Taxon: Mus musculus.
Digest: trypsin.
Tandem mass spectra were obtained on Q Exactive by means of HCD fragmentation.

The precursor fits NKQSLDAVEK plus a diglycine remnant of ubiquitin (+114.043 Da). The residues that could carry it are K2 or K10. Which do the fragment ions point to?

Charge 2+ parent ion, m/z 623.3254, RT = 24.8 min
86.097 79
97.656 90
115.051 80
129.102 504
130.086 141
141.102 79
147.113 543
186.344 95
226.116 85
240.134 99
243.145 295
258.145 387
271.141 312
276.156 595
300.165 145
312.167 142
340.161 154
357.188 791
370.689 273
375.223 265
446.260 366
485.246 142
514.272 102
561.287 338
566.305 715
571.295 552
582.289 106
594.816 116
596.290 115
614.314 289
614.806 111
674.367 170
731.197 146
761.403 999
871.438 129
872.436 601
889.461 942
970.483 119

The location is K2: NK(gg)QSLDAVEK. Placement on K2 fits b2 at 357.188, y7 at 761.403 and y8 at 889.461; placement on K10 does not.

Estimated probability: 0.99
Fragment ions: y1 = 147.113, y2 = 276.156, y3 = 375.223, y4 = 446.260, y5 = 561.287, y6 = 674.367, y7 = 761.403, y8 = 889.461, y9²⁺ = 566.305, b2 = 357.188, b3 = 485.246, y1-H2O = 129.102, y1-NH3 = 130.086, y2-H2O = 258.145, y8-NH3 = 872.436, b2-NH3 = 340.161, prec-H2O²⁺ = 614.314, prec-NH3²⁺ = 614.806, L/I immonium = 86.097